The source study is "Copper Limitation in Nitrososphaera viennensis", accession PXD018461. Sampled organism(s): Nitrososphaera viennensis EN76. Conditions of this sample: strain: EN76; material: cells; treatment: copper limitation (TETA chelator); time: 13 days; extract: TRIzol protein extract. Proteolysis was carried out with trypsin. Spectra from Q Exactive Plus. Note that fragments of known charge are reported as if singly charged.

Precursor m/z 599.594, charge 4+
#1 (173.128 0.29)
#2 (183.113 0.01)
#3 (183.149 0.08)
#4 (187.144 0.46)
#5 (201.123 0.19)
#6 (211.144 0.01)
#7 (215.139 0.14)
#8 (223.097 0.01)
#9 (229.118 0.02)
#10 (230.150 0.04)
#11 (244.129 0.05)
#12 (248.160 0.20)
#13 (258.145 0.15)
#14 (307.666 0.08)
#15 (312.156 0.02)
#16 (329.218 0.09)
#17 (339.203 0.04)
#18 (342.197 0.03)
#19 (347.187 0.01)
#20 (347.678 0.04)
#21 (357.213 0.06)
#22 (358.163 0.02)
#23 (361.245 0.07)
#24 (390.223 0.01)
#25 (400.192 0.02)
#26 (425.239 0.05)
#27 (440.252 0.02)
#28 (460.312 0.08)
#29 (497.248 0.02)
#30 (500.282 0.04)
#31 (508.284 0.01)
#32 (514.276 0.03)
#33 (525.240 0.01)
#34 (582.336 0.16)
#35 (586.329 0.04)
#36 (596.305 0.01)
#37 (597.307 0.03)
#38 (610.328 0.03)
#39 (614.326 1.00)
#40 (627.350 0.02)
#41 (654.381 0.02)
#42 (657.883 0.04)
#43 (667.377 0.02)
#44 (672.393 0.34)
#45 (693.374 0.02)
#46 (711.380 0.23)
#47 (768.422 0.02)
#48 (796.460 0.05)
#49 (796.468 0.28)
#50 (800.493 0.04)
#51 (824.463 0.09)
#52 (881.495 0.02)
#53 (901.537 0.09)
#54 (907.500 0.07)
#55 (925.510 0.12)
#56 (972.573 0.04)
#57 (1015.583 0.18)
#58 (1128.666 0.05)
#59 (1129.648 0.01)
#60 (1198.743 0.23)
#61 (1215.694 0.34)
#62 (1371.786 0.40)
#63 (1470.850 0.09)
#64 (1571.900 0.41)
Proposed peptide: TLERNPITVGVSLNTKPDVLTK
Match confidence: firm
Competing matches: none close
Elemental formula: C105H183N29O34; Intensity explained: 87%; Cleavages seen: 17 of 21; Source protein: DUF541 domain-containing protein (NVIE_006880, A0A060HH59); Location: 219-240; Taxon: Nitrososphaera viennensis; Precursor neutral mass: 2394.347 Da
Identified fragments: 173.128 int. TV-CO | 183.113 int. TV-H2O | 183.149 int. PI-CO | 187.144 a2 | 201.123 int. TV | 211.144 int. PI | 215.139 b2 | 230.150 y2-H2O | 244.129 int. GVS | 248.160 y2 | 258.145 int. TVG | 307.666 b5^2 | 312.156 int. PDV | 347.187 b6-H2O^2 | 347.678 b6-NH3^2 | 357.213 int. TVGV | 361.245 y3 | 400.192 int. ERN | 425.239 int. PDVL | 440.252 int. KPDV | 460.312 y4 | 497.248 int. ERNP | 500.282 b4 | 586.329 a5 | 614.326 b5 | 654.381 y6-H2O | 657.883 y12^2 | 672.393 y6 | 693.374 b6-H2O | 711.380 b6 | 796.468 a7 | 800.493 y7 | 824.463 b7 | 901.537 y8 | 907.500 b8-H2O | 925.510 b8 | 1015.583 y9 | 1128.666 y10 | 1215.694 y11 | 1371.786 y13 | 1470.850 y14 | 1571.900 y15